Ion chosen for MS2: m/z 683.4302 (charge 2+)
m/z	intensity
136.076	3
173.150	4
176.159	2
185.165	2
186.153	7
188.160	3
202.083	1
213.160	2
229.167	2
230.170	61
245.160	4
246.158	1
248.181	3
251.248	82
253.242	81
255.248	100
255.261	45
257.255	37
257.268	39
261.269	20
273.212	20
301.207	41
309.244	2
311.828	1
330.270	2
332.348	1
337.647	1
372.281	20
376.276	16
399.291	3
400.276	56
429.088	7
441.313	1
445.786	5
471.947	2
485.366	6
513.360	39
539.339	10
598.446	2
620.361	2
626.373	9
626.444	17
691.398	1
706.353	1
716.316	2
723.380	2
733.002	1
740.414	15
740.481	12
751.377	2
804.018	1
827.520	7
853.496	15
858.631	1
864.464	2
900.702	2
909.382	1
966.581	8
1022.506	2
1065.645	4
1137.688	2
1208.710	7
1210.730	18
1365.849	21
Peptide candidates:
#1 (tmt)-AVIINSYK(tmt), probability 99%
Modified residues: a TMT 6/10/11-plex tag on the N-terminus and a TMT 6/10/11-plex tag on K8; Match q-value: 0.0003; Protein's organism: Cyprinodon variegatus; Measured neutral mass: 1364.846 Da; Order not fixed by the main ion series: none
Peak identities:
intact tag 230.170
b2 400.276
b1 301.207
b3 513.360
p 1365.849
a1 273.212
a2 372.281
b4 626.444
y1 376.276
y5 853.496
y4 740.414
b5 740.481
y2 539.339
y3 626.373
y6 966.581
b6 827.520
a3 485.366
y7 1065.645
imm. Y 136.076
a4 598.446

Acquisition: The sample is from Cyprinodon variegatus. Experimental condition: run type: fraction series; material: liver; sex: male; TMT mix: 5 ethinyl estradiol 100 ng/L pools and 5 solvent control (DMSO) pools; time: 7 days exposure. Peptides were generated by digestion with trypsin. MS/MS acquired on LTQ Orbitrap Elite.